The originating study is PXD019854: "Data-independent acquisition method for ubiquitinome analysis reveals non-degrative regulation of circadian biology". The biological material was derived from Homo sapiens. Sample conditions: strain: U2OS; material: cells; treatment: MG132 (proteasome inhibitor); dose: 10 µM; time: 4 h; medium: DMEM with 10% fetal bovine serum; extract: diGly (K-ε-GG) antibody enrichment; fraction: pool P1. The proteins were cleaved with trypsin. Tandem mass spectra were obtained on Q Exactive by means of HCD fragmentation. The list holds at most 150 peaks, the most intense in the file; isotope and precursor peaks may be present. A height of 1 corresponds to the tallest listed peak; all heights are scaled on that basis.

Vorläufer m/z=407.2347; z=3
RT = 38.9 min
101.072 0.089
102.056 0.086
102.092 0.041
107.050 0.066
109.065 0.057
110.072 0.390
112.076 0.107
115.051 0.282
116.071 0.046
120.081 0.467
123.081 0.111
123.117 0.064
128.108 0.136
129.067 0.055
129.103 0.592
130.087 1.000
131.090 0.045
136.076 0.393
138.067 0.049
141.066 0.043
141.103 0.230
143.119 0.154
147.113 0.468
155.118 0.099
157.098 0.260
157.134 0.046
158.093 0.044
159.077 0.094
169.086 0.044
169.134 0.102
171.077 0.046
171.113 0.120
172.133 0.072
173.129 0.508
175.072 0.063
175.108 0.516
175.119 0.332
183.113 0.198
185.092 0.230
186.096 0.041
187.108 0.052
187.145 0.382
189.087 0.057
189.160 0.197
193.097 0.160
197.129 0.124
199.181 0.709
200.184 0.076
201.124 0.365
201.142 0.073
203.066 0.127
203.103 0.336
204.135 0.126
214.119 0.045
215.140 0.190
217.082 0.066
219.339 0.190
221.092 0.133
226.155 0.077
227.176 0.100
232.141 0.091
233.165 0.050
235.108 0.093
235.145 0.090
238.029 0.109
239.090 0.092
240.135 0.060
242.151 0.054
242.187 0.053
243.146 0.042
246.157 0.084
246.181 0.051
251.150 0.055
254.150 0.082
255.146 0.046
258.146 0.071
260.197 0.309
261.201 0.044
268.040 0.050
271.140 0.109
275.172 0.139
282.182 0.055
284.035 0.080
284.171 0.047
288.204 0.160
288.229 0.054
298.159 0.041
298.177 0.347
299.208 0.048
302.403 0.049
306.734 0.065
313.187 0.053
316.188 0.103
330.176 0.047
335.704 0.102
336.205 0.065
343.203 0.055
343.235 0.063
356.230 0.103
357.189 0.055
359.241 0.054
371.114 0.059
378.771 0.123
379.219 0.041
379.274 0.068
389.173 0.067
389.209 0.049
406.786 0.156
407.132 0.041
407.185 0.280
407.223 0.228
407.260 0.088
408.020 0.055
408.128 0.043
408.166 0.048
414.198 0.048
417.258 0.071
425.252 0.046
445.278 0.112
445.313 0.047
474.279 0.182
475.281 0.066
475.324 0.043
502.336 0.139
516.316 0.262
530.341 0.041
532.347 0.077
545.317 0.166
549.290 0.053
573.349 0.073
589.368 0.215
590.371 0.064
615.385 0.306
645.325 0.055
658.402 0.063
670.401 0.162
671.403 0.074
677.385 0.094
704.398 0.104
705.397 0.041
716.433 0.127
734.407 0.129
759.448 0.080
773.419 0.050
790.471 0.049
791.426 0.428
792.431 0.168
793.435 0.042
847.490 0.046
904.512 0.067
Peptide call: TTLISDSK[GG]LK (prob. 0.99)
Precursor error: +0.2 ppm | Matched intensity: 27% | Cleavages seen: 8 of 9 | Protein's organism: Homo sapiens | Neutral mass: 1218.682 Da | Stretches of unproven order: none
Assignments: 130.087 = y1-NH3, 129.103 = y1-H2O, 175.108 = a2, 147.113 = y1, 791.426 = y6, 298.177 = b3-H2O, 203.103 = b2, 260.197 = y2, 185.092 = b2-H2O, 589.368 = y4, 792.431 = y6 iso1, 502.336 = y3, 704.398 = y5, 316.188 = b3, 904.512 = y7, 590.371 = y4 iso1, 242.187 = y2-H2O, 773.419 = y6-H2O, 131.090 = y1-NH3 iso1, 261.201 = y2 iso1, 793.435 = y6 iso2, 186.096 = b2-H2O iso1, 705.397 = y5 iso1